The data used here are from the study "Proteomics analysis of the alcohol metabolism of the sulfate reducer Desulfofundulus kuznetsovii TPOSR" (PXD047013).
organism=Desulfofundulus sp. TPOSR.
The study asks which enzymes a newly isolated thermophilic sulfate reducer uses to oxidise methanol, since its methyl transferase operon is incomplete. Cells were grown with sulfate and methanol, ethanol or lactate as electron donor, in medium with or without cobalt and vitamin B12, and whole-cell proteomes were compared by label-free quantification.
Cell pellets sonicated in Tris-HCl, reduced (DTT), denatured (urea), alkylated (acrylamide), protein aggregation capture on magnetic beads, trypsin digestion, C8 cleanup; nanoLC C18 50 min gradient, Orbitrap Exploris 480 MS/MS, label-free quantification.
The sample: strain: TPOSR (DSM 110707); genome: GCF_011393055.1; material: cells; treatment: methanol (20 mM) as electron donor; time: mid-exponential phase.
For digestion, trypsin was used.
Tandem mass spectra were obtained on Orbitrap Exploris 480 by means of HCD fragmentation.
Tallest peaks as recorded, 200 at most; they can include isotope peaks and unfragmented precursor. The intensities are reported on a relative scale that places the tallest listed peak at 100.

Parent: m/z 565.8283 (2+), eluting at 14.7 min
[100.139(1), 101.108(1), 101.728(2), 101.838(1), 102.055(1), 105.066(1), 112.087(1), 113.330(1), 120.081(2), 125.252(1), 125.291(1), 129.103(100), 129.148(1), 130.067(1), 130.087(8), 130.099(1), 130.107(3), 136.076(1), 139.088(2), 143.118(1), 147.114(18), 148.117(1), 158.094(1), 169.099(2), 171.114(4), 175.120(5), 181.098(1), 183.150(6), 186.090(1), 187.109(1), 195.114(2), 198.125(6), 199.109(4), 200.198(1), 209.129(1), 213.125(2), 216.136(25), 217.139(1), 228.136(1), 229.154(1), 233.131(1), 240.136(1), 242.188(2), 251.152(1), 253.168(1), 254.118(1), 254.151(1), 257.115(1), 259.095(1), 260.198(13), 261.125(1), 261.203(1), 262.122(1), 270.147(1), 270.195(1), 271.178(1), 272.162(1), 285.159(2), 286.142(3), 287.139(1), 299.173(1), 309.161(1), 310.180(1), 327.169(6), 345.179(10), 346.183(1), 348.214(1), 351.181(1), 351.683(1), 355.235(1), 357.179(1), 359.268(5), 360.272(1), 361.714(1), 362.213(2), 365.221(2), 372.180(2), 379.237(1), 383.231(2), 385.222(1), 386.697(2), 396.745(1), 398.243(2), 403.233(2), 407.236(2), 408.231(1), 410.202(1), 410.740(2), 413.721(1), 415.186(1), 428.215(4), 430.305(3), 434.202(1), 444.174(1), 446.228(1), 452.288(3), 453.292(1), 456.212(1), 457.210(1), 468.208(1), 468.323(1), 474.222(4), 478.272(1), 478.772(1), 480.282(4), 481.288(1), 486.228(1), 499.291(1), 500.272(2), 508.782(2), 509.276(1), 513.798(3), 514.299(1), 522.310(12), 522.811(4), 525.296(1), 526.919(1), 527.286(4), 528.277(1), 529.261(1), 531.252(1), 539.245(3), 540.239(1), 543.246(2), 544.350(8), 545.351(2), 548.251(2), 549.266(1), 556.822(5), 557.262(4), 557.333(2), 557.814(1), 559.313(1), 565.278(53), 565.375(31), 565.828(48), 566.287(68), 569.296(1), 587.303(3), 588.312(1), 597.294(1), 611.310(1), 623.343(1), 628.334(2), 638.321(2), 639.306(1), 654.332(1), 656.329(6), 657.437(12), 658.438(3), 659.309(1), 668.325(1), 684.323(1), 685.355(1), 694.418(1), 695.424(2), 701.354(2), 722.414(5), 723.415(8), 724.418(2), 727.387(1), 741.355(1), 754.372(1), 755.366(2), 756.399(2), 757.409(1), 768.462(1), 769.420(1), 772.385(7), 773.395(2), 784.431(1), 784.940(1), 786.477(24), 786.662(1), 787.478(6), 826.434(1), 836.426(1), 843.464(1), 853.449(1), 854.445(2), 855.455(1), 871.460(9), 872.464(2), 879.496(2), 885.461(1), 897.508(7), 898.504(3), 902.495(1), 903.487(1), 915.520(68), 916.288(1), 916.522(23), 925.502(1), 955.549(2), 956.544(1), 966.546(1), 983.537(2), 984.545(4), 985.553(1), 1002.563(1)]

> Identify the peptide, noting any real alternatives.
* SKEEINAVLK - 99%

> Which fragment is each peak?
129.103 (y(1)-H2O+), 915.520 (y(8)+), 565.828 (precursor++), 216.136 (b(2)+), 786.477 (y(7)+), 916.522 (y(8)+ isotope), 147.114 (y(1)+), 260.198 (y(2)+), 657.437 (y(6)+), 522.310 (y(9)++), 345.179 (b(3)+), 871.460 (b(8)+), 544.350 (y(5)+), 130.087 (y(1)-NH3+), 772.385 (b(7)+), 897.508 (y(8)-H2O+), 787.478 (y(7)+ isotope), 198.125 (b(2)-H2O+), 327.169 (b(3)-H2O+), 556.822 (precursor-H2O++), 359.268 (y(3)+), 171.114 (internal AV), 522.811 (y(9)++ isotope), 984.545 (b(9)+), 428.215 (internal EINA), 474.222 (b(4)+), 199.109 (b(2)-NH3+), 513.798 (y(9)-NH3++), 430.305 (y(4)+), 587.303 (b(5)+), 898.504 (y(8)-H2O+ isotope), 658.438 (y(6)+ isotope), 755.366 (b(7)-NH3+), 872.464 (b(8)+ isotope), 398.243 (internal INAV), 285.159 (internal NAV), 773.395 (b(7)+ isotope), 242.188 (y(2)-H2O+), 386.697 (b(7)++), 545.351 (y(5)+ isotope), 372.180 (internal EEI), 701.354 (b(6)+), 500.272 (internal KEEI), 299.173 (internal INA), 456.212 (b(4)-H2O+), 985.553 (b(9)+ isotope), 754.372 (b(7)-H2O+), 217.139 (b(2)+ isotope), 853.449 (b(8)-H2O+), 261.203 (y(2)+ isotope), 843.464 (a(8)+), 259.095 (internal EE), 559.313 (a(5)+), 956.544 (a(9)+), 768.462 (y(7)-H2O+), 346.183 (b(3)+ isotope), 351.181 (b(6)++), 101.108 (imm K), 514.299 (y(9)-NH3++ isotope), 102.055 (imm E), 228.136 (internal IN), 148.117 (y(1)+ isotope), 569.296 (b(5)-H2O+), 360.272 (y(3)+ isotope), 143.118 (internal AV-CO), 588.312 (b(5)+ isotope), 186.090 (internal NA), 684.323 (b(6)-NH3+), 357.179 (internal EIN), 351.683 (b(6)++ isotope), 158.094 (internal NA-CO), 446.228 (a(4)+)